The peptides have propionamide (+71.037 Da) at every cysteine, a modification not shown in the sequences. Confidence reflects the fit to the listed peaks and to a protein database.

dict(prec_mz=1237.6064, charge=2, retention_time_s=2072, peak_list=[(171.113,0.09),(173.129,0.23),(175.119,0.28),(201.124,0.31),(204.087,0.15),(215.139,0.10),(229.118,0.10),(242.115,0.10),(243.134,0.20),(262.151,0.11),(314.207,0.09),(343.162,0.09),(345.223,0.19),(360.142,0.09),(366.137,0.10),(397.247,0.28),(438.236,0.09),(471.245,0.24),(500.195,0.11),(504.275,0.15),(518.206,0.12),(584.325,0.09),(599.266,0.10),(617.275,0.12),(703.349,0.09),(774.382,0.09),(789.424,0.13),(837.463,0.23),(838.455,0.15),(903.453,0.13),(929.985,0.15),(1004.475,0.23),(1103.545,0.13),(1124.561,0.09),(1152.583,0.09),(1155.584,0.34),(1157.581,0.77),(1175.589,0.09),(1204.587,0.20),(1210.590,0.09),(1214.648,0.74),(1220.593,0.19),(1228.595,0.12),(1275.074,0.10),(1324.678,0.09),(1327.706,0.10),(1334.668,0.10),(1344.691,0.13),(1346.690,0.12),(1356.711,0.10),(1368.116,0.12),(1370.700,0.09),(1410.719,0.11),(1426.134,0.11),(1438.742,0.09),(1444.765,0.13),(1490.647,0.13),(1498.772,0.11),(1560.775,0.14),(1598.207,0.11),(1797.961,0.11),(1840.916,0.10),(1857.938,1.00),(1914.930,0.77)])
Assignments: 1857.938 (y17); 175.119 (y1); 1004.475 (y9); 1204.587 (y11); 345.223 (y3); 1560.775 (y14); 1103.545 (y10); 617.275 (b6); 1228.595 (p-H2O^2+); 518.206 (b5); 500.195 (b5-H2O); 242.115 (b3-H2O); 599.266 (b6-H2O); 1840.916 (y17-NH3); 774.382 (y7); 703.349 (y6); 314.207 (LTV internal)
Proposed peptide: ASTEEVPSLENLTVTEAGWDGLR - fairly high, 90%
PTMs: none
Error: +0.4 ppm
Intensity explained: 28%
Cleavages seen: 10 of 22
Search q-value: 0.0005
Source protein: Tenascin (Tnc, Q80YX1)
Residues: 1069-1091
Observed mass: 2473.198 Da
Order not fixed by the main ion series: A1-E5, P7-L9, E10-L12, T15-E16, G18-D20, G21-L22

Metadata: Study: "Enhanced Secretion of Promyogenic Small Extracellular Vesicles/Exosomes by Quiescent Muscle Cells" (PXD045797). Organism of origin: Mus musculus. The study asks how small extracellular vesicles (exosomes) secreted by C2C12 muscle cells differ between cell states: proliferating myoblasts, quiescent (G0) myoblasts and differentiated myotubes. Exosomes were purified by ultracentrifugation and profiled by LC-MS/MS proteomics. Digestion of the proteins employed trypsin. Note that the data were acquired on Orbitrap Exploris 240 with HCD fragmentation.